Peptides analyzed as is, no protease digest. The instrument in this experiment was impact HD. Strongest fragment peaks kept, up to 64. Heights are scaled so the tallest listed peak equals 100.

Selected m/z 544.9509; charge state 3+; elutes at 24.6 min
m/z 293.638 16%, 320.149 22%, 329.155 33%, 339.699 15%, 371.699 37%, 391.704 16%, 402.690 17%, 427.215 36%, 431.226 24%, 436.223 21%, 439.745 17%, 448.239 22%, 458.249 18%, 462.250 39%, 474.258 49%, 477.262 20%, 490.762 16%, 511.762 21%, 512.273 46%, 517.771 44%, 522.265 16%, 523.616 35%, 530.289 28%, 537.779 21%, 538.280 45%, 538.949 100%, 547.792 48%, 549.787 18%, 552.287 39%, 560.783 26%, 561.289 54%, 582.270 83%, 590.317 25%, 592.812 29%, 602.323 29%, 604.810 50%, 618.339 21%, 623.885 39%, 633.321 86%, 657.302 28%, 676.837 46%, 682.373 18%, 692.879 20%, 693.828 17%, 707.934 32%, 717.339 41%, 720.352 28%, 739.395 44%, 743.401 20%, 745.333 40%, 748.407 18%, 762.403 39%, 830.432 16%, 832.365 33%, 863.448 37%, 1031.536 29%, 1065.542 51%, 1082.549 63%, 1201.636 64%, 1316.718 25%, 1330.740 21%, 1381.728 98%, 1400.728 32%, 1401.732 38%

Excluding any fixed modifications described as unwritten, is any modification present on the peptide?
Yes, the following: oxidation on M1.

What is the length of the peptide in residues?
Its length is 15 residues.

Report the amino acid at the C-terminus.
Aspartate, written D.

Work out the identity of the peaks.
293.638  b5(2+)
320.149  b6-H2O(2+)
329.155  b6(2+)
427.215  b8-H2O(2+)
436.223  b8(2+)
462.250  y13(3+)
522.265  b10(2+)
523.616  precursor-CH4SO(3+)
538.949  precursor-H2O(3+)
590.317  y5
592.812  y11(2+)
657.302  b6
692.879  y13(2+)
743.401  y14(2+)
762.403  y7
863.448  y8
1400.728  b13
1401.732  b13 13C

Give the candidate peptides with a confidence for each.
M[Oxidation]TTVHAITATQKTVD
How sure: 0.99